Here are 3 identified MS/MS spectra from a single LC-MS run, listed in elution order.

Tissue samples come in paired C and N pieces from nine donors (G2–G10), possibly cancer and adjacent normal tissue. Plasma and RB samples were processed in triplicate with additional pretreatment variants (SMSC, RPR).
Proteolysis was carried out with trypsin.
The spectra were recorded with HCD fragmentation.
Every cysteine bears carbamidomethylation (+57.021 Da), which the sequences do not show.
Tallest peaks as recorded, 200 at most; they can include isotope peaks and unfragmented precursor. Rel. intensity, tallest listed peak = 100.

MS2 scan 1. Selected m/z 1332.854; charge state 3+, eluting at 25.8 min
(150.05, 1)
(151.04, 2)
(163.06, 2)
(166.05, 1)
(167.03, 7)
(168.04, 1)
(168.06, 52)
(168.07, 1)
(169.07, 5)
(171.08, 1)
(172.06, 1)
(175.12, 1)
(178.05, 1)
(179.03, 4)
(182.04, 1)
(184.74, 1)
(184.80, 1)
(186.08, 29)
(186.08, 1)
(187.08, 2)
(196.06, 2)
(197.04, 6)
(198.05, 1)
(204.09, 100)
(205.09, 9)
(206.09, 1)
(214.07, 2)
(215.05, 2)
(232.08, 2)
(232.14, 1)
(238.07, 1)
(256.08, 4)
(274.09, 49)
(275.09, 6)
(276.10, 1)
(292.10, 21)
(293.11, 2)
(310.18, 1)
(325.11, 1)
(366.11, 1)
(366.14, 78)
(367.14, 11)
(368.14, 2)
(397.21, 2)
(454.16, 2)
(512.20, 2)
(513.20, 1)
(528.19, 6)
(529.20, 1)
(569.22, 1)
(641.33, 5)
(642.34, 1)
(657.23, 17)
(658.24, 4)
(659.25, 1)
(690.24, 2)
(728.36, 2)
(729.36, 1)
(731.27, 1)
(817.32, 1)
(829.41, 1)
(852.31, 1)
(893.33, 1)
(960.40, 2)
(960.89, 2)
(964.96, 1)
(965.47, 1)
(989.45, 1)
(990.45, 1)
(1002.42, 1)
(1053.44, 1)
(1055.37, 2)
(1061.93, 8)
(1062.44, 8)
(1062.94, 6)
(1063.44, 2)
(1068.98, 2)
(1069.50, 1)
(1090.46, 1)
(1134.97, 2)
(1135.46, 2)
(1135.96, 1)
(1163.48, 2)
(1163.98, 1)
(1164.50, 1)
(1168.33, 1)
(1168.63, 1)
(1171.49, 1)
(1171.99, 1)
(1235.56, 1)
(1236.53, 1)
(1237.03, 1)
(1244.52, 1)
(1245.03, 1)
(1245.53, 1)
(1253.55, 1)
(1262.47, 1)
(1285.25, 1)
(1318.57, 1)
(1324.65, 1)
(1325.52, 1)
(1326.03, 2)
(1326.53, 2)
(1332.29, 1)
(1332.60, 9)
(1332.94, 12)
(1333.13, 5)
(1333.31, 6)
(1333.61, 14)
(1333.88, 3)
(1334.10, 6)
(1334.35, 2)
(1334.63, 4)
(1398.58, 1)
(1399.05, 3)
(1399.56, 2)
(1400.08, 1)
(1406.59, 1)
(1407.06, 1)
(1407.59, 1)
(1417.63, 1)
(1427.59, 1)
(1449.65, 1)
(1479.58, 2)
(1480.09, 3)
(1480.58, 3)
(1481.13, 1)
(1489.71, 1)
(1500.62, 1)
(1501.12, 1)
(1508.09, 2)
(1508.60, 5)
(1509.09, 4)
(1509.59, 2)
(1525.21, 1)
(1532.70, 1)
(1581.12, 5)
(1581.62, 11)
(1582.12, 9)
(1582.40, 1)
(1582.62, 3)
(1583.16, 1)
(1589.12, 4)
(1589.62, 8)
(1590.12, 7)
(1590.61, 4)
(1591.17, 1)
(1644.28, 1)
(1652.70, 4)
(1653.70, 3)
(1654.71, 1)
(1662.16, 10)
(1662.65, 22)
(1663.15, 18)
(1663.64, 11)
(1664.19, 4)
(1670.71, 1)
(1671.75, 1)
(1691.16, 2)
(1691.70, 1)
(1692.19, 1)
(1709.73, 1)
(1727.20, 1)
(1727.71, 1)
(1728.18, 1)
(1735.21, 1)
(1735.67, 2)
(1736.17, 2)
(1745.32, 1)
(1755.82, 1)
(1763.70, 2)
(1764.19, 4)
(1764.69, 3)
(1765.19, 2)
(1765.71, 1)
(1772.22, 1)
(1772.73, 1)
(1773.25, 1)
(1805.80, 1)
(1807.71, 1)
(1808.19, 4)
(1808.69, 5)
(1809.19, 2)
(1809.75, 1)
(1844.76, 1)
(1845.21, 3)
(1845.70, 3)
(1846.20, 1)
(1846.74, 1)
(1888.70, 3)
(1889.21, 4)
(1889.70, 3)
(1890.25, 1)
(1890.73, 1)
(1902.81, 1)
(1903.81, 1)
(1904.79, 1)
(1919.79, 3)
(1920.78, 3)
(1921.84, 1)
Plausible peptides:
1) NPCTSEQNCTSPFSYK, glycosylated (about 2077 Da of glycan, composition uncertain) | 90%
Fragment ions: oxonium HexNAc-2H2O 168.06 | oxonium HexNAc-2H2O 13C 169.07 | oxonium HexNAc-H2O 186.08 | oxonium HexNAc-H2O 13C 187.08 | oxonium HexNAc 204.09 | oxonium HexNAc 13C 205.09 | oxonium HexNAc 13C2 206.09 | y2 310.18 | oxonium HexHexNAc 366.14 | oxonium HexHexNAc 13C 367.14 | oxonium HexHexNAc 13C2 368.14 | y3 397.21 | oxonium HexHexNAcFuc 512.20 | oxonium HexHexNAcFuc 13C 513.20 | oxonium Hex2HexNAc 528.19 | oxonium Hex2HexNAc 13C 529.20 | y5 641.33 | y5 13C 642.34 | y6 728.36 | y6 13C 729.36 | Y0++ 960.40 | Y0++ 13C 960.89 | Y1++ 1061.93 | Y1++ 13C 1062.44 | Y1++ 13C2 1062.94 | Y1++ 13C3 1063.44 | Y1+Fuc++ 1134.97 | Y1+Fuc++ 13C 1135.46 | Y1+Fuc++ 13C2 1135.96 | Y2++ 1163.48 | Y2++ 13C 1163.98 | Y4++ 1325.52 | Y4++ 13C 1326.03 | Y4++ 13C2 1326.53 | Y0 1919.79 | Y0 13C 1920.78

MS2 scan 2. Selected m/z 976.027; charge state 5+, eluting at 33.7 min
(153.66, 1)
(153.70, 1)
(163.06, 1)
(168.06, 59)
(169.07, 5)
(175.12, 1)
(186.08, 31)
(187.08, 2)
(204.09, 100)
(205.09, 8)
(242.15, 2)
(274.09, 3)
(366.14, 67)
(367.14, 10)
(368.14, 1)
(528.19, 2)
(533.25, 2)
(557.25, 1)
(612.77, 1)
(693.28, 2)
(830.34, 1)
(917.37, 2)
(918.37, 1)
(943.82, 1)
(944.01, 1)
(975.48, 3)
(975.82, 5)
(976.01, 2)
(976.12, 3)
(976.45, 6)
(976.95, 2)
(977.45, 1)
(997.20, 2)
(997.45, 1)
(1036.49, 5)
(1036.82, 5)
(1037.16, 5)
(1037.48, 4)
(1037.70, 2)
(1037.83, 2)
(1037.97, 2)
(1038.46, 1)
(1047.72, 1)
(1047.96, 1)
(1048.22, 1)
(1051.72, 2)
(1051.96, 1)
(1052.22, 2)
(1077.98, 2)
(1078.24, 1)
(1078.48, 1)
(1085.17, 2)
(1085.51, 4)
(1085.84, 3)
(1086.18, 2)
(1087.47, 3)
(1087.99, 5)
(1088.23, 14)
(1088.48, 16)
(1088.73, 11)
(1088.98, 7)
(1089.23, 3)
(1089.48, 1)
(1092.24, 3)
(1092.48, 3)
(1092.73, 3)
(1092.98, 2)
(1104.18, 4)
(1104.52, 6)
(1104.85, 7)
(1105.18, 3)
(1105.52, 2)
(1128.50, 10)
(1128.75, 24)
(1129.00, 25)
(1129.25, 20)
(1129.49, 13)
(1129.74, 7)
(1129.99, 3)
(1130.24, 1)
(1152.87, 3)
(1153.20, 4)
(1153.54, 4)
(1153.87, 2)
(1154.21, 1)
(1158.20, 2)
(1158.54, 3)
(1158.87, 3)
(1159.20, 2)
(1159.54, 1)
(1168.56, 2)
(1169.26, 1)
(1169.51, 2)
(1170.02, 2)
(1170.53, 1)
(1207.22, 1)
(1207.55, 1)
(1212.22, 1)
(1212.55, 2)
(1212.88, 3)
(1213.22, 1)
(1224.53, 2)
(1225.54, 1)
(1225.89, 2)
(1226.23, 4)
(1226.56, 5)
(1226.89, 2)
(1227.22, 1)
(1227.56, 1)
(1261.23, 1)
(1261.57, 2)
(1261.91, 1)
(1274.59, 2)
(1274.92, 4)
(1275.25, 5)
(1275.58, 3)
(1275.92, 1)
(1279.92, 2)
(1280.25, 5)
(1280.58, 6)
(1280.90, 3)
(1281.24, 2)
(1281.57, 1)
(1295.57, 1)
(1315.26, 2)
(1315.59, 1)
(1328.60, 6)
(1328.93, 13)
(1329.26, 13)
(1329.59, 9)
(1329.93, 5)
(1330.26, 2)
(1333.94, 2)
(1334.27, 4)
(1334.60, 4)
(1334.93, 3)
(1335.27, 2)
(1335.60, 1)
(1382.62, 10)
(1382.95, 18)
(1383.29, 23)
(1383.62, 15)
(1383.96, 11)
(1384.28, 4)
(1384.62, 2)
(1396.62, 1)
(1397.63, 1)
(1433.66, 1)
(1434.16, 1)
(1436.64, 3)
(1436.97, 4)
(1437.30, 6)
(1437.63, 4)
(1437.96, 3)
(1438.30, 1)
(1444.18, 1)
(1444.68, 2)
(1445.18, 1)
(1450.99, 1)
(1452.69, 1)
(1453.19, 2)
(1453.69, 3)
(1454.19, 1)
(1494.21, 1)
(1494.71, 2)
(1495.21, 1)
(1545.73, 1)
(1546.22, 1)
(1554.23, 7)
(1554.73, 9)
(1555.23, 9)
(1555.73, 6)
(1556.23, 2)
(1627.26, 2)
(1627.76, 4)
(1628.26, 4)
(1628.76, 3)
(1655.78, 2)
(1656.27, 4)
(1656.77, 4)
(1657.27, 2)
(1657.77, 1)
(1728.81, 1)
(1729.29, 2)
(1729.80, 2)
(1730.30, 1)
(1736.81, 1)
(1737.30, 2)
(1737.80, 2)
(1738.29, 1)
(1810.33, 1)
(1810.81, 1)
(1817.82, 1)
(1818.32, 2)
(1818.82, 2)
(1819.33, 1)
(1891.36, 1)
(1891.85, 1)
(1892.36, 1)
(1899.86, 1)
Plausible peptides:
1) IQGEEIVFHDLN[Glycan:HexNAc5Hex5Fuc1]LTAHGISHCPTCR | 90%
Fragment ions: oxonium HexNAc-2H2O 168.06 | oxonium HexNAc-2H2O 13C 169.07 | y1 175.12 | oxonium HexNAc-H2O 186.08 | oxonium HexNAc-H2O 13C 187.08 | oxonium HexNAc 204.09 | oxonium HexNAc 13C 205.09 | b2 242.15 | oxonium HexHexNAc 366.14 | oxonium HexHexNAc 13C 367.14 | oxonium HexHexNAc 13C2 368.14 | oxonium Hex2HexNAc 528.19 | y4 533.25 | b5 557.25 | y10++ 612.77 | y5 693.28 | y6 830.34 | y7 917.37 | y7 13C 918.37 | Y1+Fuc+++ 1085.17 | Y1+Fuc+++ 13C 1085.51 | Y1+Fuc+++ 13C2 1085.84 | Y1+Fuc+++ 13C3 1086.18 | y9 1087.47 | Y2+++ 1104.18 | Y2+++ 13C 1104.52 | Y2+++ 13C2 1104.85 | Y2+++ 13C3 1105.18 | Y2+Fuc+++ 1152.87 | Y2+Fuc+++ 13C 1153.20 | Y2+Fuc+++ 13C2 1153.54 | Y2+Fuc+++ 13C3 1153.87 | Y3+++ 1158.20 | Y3+++ 13C 1158.54 | Y3+++ 13C2 1158.87 | Y3+++ 13C3 1159.20 | b10 1168.56 | Y4+++ 1212.22 | Y4+++ 13C 1212.55 | Y4+++ 13C2 1212.88 | Y4+++ 13C3 1213.22 | y10 1224.53 | y10 13C 1225.54 | y12 1396.62 | y12 13C 1397.63 | Y0++ 1452.69 | Y0++ 13C 1453.19 | Y0++ 13C2 1453.69 | Y0++ 13C3 1454.19 | Y1++ 1554.23 | Y1++ 13C 1554.73 | Y1++ 13C2 1555.23 | Y1++ 13C3 1555.73 | Y1+Fuc++ 1627.26 | Y1+Fuc++ 13C 1627.76 | Y1+Fuc++ 13C2 1628.26 | Y1+Fuc++ 13C3 1628.76 | Y2++ 1655.78 | Y2++ 13C 1656.27 | Y2++ 13C2 1656.77 | Y2++ 13C3 1657.27 | Y2+Fuc++ 1728.81 | Y2+Fuc++ 13C 1729.29 | Y2+Fuc++ 13C2 1729.80 | Y2+Fuc++ 13C3 1730.30 | Y4++ 1817.82 | Y4++ 13C 1818.32 | Y4++ 13C2 1818.82 | Y4++ 13C3 1819.33

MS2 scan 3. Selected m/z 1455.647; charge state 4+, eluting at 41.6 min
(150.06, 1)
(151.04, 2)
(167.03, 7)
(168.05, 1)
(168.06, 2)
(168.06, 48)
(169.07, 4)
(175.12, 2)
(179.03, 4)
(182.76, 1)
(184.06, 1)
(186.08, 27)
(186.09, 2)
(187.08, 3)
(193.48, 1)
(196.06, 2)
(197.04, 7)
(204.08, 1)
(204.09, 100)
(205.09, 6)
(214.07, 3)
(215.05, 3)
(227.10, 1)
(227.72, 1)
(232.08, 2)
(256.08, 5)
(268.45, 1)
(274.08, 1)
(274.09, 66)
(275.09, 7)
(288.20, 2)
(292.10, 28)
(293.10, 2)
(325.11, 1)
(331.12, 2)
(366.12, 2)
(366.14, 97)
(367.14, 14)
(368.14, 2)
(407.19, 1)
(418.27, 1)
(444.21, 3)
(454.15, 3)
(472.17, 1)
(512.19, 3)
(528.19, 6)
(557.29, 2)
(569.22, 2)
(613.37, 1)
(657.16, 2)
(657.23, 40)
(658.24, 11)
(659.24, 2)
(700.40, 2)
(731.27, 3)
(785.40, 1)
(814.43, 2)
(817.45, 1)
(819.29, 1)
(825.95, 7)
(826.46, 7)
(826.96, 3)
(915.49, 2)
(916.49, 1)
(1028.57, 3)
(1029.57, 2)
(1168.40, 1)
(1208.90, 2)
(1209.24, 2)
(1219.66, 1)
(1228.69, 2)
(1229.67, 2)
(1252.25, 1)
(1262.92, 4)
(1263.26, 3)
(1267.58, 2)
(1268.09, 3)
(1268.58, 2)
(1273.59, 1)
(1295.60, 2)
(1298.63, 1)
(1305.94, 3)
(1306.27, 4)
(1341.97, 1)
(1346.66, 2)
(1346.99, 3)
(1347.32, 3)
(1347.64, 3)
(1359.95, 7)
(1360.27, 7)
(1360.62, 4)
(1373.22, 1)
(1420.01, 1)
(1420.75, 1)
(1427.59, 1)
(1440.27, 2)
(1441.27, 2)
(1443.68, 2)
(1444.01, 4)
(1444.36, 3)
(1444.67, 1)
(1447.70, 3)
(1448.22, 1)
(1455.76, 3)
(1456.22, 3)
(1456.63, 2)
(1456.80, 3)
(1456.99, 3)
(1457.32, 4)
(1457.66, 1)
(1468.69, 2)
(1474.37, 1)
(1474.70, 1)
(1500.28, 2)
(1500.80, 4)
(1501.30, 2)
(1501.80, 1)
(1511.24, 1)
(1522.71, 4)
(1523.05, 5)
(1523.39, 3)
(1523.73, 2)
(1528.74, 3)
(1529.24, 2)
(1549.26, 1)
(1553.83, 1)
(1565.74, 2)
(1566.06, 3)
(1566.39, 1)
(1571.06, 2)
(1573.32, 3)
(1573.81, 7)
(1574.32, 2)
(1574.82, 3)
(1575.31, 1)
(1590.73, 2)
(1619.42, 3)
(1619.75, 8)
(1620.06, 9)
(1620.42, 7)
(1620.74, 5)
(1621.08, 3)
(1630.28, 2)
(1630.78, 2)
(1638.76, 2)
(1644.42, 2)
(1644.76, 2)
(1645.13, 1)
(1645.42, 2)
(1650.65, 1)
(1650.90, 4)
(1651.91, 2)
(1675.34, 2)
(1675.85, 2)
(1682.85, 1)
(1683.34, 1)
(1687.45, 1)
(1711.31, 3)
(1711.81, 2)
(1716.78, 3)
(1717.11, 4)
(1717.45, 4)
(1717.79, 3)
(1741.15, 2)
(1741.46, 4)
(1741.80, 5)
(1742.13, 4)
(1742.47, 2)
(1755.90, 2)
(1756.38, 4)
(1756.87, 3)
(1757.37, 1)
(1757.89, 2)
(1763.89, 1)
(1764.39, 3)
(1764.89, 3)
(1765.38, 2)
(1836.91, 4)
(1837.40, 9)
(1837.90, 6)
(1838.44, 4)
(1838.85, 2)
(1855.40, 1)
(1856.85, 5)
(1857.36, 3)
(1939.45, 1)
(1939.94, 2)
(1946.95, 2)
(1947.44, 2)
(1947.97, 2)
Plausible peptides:
1) RSNYTPITNVPPEVTVLTNSPVELR carrying about 3023 Da of N-glycan of unsettled composition | 90%
Fragment ions: oxonium HexNAc-2H2O 168.06 | oxonium HexNAc-2H2O 13C 169.07 | y1 175.12 | oxonium HexNAc-H2O 186.08 | oxonium HexNAc-H2O 13C 187.08 | oxonium HexNAc 204.09 | oxonium HexNAc 13C 205.09 | int. PE 227.10 | oxonium NeuAc-H2O 274.09 | oxonium NeuAc-H2O 13C 275.09 | y2 288.20 | oxonium NeuAc 292.10 | oxonium NeuAc 13C 293.10 | oxonium HexHexNAc 366.14 | oxonium HexHexNAc 13C 367.14 | oxonium HexHexNAc 13C2 368.14 | oxonium Hex2HexNAc 528.19 | y5 613.37 | oxonium HexHexNAcNeuAc 657.23 | oxonium HexHexNAcNeuAc 13C 658.24 | oxonium HexHexNAcNeuAc 13C2 659.24 | y6 700.40 | y7 814.43 | y15++ 825.95 | y15++ 13C 826.46 | y15++ 13C2 826.96 | y8 915.49 | y8 13C 916.49 | y9 1028.57 | y9 13C 1029.57 | y11 1228.69 | Y1++ 1500.28 | y15 1650.90 | Y3++ 1682.85 | Y3++ 13C 1683.34 | Y4++ 1763.89 | Y4++ 13C 1764.39 | Y4++ 13C2 1764.89 | Y4++ 13C3 1765.38